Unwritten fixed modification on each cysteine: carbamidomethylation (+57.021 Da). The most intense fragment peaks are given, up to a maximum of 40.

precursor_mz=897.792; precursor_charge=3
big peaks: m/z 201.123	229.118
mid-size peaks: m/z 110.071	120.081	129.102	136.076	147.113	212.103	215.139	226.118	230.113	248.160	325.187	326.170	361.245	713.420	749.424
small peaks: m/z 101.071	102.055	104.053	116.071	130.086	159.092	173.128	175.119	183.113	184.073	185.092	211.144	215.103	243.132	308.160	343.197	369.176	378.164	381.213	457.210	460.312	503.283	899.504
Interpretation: VEVDYLNGVHTFSPQE[Methyl]ISAMVLTK
Reliability: unlikely, 25%
Alternatives: VEVD[Methyl]YLNGVHTFSPQEISAMVLTK, unlikely, 10%
Precursor neutral mass: 2690.354 Da
Ions assigned (best match):
m/z 101.071: imm Q
m/z 102.055: imm E
m/z 104.053: imm M
m/z 110.071: imm H
m/z 116.071: y2-NH3^2+
m/z 120.081: imm F
m/z 129.102: y1-H2O
m/z 130.086: y1-NH3
m/z 136.076: imm Y
m/z 147.113: y1
m/z 185.092: int. SP
m/z 201.123: a2
m/z 215.103: int. VD
m/z 215.139: int. LT
m/z 226.118: int. PQ
m/z 229.118: b2
m/z 248.160: y2
m/z 361.245: y3
m/z 369.176: int. PQE[Methyl]
m/z 378.164: int. VDY
m/z 460.312: y4
m/z 503.283: y9^2+
m/z 749.424: y7

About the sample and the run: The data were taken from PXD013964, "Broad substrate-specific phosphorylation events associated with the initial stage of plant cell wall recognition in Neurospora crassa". Source organism: Neurospora crassa. Sample details: strain: FGSC 2489; genotype: wild type; medium: Vogel's salts, pre-grown on 2% sucrose; treatment: glucomannodextrins; dose: 2 mM; time: 2 minute. For digestion, trypsin was used. Measured on Q Exactive.